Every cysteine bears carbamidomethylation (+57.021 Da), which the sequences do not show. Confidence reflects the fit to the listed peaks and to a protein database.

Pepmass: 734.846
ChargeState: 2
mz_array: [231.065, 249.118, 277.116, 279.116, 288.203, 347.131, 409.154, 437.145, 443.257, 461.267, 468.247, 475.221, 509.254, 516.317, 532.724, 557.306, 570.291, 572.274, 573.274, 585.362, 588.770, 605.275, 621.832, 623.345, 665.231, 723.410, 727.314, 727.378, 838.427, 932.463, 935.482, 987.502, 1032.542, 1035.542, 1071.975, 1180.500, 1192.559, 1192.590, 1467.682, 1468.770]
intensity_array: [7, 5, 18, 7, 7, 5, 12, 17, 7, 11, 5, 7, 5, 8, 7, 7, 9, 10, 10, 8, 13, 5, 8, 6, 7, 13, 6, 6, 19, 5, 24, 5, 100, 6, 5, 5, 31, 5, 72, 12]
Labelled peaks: 1032.54 [y_9], 1192.56 [y_10], 935.48 [y_8], 838.43 [y_7], 277.12 [b_2], 437.15 [b_3], 723.41 [y_6], 409.15 [a_3], 461.27 [y_4], 443.26 [y_4-H2O], 468.25 [y_8^2+]
Candidate: FECPPN[Deamidated]YVQVSK, 0.99
Mods: deamidation on N6 | Calculated monoisotopic mass: 1467.6704 Da | Share of listed intensity explained: 49% | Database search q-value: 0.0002 | From protein: Fibulin-2 (FBLN2, P98095) | Location: 1054-1065 | Organism: Homo sapiens | Precursor neutral mass: 1467.677 Da | Stretches of unproven order: F1-E2, Y7-V8, Q9-K12

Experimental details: Sample source (organism): Homo sapiens. The study examines how metabolic syndrome relates to restenosis after stenting in peripheral arterial disease, profiling the proteome and lysine 2-hydroxyisobutyrylation (Khib) in human femoral artery tissue. Whole-proteome and Khib-modified peptide analyses were performed on restenotic vessels from patients with and without metabolic syndrome. Proteins were cut into peptides with trypsin. Spectra were acquired on timsTOF Pro. Charge deconvolution was applied to those fragments whose charge was readable.